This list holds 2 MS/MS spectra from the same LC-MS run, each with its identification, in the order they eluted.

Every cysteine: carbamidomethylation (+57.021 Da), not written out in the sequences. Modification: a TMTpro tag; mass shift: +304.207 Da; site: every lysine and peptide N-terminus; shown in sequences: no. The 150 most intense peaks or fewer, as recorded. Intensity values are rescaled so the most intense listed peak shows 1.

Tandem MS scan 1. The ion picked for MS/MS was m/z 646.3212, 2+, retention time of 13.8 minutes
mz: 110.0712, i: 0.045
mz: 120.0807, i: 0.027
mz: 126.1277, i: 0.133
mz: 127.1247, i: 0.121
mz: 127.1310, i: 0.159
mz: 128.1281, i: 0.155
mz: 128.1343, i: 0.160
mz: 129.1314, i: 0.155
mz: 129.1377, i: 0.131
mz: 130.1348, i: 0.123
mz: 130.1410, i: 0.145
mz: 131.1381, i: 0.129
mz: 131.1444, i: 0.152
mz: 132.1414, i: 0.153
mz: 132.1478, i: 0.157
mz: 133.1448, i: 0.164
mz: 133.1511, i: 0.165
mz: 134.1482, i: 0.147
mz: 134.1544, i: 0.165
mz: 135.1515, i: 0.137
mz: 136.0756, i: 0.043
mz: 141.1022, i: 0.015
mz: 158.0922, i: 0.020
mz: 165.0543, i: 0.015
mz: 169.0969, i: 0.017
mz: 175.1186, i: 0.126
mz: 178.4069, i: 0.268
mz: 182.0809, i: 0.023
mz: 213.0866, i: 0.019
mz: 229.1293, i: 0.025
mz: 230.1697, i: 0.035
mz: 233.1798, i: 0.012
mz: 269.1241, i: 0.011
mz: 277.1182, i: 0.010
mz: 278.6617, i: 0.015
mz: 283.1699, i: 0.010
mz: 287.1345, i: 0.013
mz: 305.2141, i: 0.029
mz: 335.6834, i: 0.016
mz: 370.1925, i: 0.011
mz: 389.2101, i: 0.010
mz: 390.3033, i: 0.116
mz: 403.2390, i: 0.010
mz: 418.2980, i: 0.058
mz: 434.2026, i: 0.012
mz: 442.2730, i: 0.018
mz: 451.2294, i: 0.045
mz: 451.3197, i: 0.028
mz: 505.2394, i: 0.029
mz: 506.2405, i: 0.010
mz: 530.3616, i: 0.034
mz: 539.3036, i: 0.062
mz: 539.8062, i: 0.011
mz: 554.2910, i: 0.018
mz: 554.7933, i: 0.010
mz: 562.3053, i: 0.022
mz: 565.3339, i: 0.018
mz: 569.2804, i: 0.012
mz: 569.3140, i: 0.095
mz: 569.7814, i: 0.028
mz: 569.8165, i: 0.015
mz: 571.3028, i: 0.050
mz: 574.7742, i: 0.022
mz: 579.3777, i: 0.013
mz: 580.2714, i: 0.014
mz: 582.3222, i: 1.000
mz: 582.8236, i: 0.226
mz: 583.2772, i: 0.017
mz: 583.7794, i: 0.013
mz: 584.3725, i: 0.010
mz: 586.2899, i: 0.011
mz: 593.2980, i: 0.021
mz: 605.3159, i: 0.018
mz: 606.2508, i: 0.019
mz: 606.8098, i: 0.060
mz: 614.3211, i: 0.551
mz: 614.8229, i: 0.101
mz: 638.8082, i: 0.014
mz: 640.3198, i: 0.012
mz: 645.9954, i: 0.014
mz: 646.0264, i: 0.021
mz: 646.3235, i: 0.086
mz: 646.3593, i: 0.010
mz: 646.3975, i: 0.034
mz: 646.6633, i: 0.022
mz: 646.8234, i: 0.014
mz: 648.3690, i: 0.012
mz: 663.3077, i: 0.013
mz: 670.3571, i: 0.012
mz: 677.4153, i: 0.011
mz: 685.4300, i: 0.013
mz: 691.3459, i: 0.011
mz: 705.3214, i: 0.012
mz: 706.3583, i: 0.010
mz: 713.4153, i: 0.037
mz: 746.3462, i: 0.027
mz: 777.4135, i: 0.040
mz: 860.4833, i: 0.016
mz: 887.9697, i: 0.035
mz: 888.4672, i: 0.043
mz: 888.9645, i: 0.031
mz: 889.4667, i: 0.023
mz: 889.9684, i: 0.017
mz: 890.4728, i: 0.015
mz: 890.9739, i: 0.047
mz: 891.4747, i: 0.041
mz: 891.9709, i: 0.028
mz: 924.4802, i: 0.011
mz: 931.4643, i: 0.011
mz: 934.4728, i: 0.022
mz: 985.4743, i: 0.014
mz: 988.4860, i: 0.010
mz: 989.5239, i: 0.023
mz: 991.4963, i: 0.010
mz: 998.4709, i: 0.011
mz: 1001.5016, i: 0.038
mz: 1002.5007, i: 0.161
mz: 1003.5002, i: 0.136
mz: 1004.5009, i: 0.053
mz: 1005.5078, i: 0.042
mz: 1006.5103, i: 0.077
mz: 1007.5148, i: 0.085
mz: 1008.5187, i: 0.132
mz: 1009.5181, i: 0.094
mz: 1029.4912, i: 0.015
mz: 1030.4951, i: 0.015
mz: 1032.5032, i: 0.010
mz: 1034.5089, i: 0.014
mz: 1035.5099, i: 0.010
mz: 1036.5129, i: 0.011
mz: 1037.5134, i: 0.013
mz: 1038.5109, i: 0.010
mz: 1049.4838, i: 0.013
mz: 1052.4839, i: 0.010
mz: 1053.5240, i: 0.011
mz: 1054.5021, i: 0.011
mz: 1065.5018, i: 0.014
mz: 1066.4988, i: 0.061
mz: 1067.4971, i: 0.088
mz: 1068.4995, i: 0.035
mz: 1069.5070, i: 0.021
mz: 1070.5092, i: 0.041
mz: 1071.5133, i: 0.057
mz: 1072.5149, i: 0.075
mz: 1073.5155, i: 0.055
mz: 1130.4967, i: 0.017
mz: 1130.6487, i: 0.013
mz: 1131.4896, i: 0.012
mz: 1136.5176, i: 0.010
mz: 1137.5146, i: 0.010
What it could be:
  IM[Oxidation]M[Oxidation]EFER: fairly high
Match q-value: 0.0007
From protein: Charged multivesicular body protein 2a (CHMP2A, O43633)
Order not shown by the fragments: none
Fragment assignments: [(175.1186, "y1"), (451.2294, "y3"), (580.2714, "y4"), (418.2980, "b1"), (565.3339, "b2"), (988.4860, "b5"), (158.0922, "y1-NH3"), (287.1345, "y2-NH3"), (434.2026, "y3-NH3"), (663.3077, "y5-CH4SO"), (648.3690, "b3-CH4SO"), (777.4135, "b4-CH4SO"), (924.4802, "b5-CH4SO"), (1053.5240, "b6-CH4SO"), (390.3033, "a1"), (614.3211, "p-CH4SO²⁺"), (646.3235, "p²⁺"), (120.0807, "imm. F"), (305.2141, "tag ion"), (126.1277, "tag reporter"), (127.1247, "tag reporter"), (127.1310, "tag reporter"), (128.1281, "tag reporter"), (128.1343, "tag reporter"), (129.1314, "tag reporter"), (129.1377, "tag reporter"), (130.1348, "tag reporter"), (130.1410, "tag reporter"), (131.1381, "tag reporter"), (131.1444, "tag reporter"), (132.1414, "tag reporter"), (132.1478, "tag reporter"), (133.1448, "tag reporter"), (133.1511, "tag reporter"), (134.1482, "tag reporter"), (134.1544, "tag reporter"), (135.1515, "tag reporter"), (614.8229, "p-CH4SO²⁺ 13C")]

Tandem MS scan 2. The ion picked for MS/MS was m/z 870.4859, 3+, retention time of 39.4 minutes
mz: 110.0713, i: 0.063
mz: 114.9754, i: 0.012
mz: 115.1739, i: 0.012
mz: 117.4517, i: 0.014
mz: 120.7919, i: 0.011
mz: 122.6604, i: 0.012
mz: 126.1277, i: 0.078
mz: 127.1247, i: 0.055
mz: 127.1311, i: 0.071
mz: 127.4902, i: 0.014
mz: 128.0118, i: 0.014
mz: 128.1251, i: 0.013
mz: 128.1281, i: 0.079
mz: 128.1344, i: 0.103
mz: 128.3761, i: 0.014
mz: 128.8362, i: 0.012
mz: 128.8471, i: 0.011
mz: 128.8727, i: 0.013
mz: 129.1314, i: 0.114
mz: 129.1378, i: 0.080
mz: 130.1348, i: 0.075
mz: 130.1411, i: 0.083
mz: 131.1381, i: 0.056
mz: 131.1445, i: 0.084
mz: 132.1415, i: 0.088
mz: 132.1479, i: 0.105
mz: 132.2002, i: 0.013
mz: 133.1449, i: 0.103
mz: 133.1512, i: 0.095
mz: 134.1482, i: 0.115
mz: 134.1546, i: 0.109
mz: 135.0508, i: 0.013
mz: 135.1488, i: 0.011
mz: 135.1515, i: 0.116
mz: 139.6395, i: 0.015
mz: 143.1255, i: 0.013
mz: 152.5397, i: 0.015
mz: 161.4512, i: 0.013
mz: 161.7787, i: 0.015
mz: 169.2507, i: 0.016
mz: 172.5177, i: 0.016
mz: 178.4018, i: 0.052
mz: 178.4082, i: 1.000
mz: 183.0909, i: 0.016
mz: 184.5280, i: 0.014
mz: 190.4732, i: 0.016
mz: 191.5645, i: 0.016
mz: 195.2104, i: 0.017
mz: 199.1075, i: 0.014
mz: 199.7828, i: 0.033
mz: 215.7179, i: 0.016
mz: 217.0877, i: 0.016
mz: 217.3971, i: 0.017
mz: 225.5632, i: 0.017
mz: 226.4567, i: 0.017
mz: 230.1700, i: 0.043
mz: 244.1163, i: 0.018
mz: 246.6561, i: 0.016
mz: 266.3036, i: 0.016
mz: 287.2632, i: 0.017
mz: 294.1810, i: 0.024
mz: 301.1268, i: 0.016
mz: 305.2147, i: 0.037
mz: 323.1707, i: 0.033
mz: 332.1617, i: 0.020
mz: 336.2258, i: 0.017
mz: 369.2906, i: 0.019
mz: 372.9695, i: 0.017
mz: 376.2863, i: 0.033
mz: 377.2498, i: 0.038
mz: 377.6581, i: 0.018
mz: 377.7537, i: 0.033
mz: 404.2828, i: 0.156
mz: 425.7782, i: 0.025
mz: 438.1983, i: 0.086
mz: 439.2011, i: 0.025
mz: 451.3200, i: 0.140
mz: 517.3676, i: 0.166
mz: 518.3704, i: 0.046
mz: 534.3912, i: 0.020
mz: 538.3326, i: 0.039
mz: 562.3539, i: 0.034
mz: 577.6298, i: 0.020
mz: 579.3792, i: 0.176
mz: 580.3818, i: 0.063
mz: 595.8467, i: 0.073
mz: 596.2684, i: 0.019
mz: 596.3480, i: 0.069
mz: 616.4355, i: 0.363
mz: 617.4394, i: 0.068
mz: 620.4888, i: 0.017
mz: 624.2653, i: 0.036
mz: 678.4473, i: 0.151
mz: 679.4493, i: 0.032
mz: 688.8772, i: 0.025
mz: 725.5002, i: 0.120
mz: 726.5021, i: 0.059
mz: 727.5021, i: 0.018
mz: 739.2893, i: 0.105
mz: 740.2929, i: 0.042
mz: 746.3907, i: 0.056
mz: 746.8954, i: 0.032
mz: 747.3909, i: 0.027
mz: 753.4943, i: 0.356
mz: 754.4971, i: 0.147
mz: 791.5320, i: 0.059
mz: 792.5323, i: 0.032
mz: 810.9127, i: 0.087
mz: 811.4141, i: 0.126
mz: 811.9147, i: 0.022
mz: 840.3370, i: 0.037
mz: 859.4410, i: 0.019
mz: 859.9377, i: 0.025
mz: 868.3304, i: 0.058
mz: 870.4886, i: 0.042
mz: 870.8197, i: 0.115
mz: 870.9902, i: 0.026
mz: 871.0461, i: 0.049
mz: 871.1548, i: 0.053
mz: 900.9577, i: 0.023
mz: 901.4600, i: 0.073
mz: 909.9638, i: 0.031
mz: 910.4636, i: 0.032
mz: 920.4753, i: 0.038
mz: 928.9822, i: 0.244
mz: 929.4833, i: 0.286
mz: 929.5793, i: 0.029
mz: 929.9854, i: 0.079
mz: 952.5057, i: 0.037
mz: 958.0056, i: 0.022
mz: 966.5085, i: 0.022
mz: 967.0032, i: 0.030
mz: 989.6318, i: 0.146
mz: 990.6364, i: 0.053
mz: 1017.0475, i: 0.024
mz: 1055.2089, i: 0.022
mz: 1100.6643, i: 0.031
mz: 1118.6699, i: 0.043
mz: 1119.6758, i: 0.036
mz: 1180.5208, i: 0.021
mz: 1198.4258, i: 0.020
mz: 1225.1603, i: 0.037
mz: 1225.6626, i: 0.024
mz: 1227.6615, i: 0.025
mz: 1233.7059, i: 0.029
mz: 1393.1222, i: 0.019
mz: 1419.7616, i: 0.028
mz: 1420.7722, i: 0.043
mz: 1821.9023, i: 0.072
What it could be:
  VLVHPPQDGEDEPTLVQK: high
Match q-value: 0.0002
From protein: ATP-dependent Clp protease proteolytic subunit, mitochondrial (CLPP, Q16740)
Order not shown by the fragments: P6-Q7, G9-E10
Fragment assignments: [(451.3200, "y1"), (579.3792, "y2"), (678.4473, "y3"), (791.5320, "y4"), (989.6318, "y6"), (1118.6699, "y7"), (1233.7059, "y8"), (1419.7616, "y10"), (928.9822, "y14²⁺"), (404.2828, "b1"), (517.3676, "b2"), (616.4355, "b3"), (753.4943, "b4"), (377.2498, "b4²⁺"), (425.7782, "b5²⁺"), (538.3326, "b7²⁺"), (595.8467, "b8²⁺"), (688.8772, "b10²⁺"), (746.3907, "b11²⁺"), (810.9127, "b12²⁺"), (859.4410, "b13²⁺"), (909.9638, "b14²⁺"), (966.5085, "b15²⁺"), (562.3539, "y2-NH3"), (1100.6643, "y7-H2O"), (920.4753, "y14-NH3²⁺"), (900.9577, "b14-H2O²⁺"), (376.2863, "a1"), (725.5002, "a4"), (870.4886, "p³⁺"), (199.1075, "int(PT)"), (323.1707, "int(PPQ)"), (438.1983, "int(PPQD)"), (624.2653, "int(PPQDGE)"), (110.0713, "imm. H"), (305.2147, "tag ion"), (126.1277, "tag reporter"), (127.1247, "tag reporter"), (127.1311, "tag reporter"), (128.1251, "tag reporter"), (128.1281, "tag reporter"), (128.1344, "tag reporter"), (129.1314, "tag reporter"), (129.1378, "tag reporter"), (130.1348, "tag reporter"), (130.1411, "tag reporter"), (131.1381, "tag reporter"), (131.1445, "tag reporter"), (132.1415, "tag reporter"), (132.1479, "tag reporter"), (133.1449, "tag reporter"), (133.1512, "tag reporter"), (134.1482, "tag reporter"), (134.1546, "tag reporter"), (135.1488, "tag reporter"), (135.1515, "tag reporter"), (377.7537, "b4²⁺ 13C"), (439.2011, "int(PPQD) 13C"), (518.3704, "b2 13C"), (580.3818, "y2 13C"), (596.3480, "b8²⁺ 13C"), (617.4394, "b3 13C"), (679.4493, "y3 13C"), (726.5021, "a4 13C"), (727.5021, "a4 13C2"), (746.8954, "b11²⁺ 13C"), (747.3909, "b11²⁺ 13C2"), (754.4971, "b4 13C"), (792.5323, "y4 13C"), (811.4141, "b12²⁺ 13C"), (811.9147, "b12²⁺ 13C2"), (859.9377, "b13²⁺ 13C"), (870.8197, "p³⁺ 13C"), (871.1548, "p³⁺ 13C2"), (910.4636, "b14²⁺ 13C"), (929.4833, "y14²⁺ 13C"), (929.9854, "y14²⁺ 13C2"), (967.0032, "b15²⁺ 13C"), (990.6364, "y6 13C"), (1119.6758, "y7 13C"), (1420.7722, "y10 13C")]

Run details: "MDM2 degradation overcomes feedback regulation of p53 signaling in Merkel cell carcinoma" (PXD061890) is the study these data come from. This sample is of Homo sapiens origin. Enzyme: trypsin. Acquisition: HCD on Orbitrap Fusion Lumos.